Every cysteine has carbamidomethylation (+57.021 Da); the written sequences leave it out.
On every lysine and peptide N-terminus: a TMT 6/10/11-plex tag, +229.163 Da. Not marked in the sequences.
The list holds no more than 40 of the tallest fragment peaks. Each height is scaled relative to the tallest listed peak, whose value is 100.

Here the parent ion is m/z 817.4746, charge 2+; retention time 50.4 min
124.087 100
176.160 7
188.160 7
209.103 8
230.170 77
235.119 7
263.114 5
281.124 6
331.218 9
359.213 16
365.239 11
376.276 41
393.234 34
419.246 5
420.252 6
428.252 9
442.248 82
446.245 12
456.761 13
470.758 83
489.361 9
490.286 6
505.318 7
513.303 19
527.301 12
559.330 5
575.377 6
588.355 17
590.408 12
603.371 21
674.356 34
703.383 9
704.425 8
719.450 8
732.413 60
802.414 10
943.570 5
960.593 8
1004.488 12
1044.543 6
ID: ESLDQLETLK (99%)
PTMs: only the fixed ones; Formula: C66[13C]8H126N14[15N]2O24; Calculated monoisotopic mass: 1632.9340 Da; Precursor mass error: +0.4 ppm; Intensity explained: 31%; Backbone bonds with an ion: 9 of 9; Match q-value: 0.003; Cleavage: one end was not made by the enzyme
Peak labels:
230.170 → tag ion
331.218 → a1
359.213 → b1
376.276 → y1
446.245 → b2
489.361 → y2
559.330 → b3
590.408 → y3
674.356 → b4
719.450 → y4
802.414 → b5
943.570 → y6-NH3
960.593 → y6
1044.543 → b7

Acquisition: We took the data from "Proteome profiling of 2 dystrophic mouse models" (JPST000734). The sample analysed here came from Mus musculus. Sample details: strain: C57BL/6 background; material: tibialis anterior muscle; health: mixed: healthy and Duchenne muscular dystrophy models; time: 16 weeks of age; multiplexed genotypes: wild type, mdx, mdx52 (3 mice each); fraction: IEF fraction 24. Proteins were subjected to digestion with trypsin. The spectra come from Q Exactive, and fragmentation was by HCD.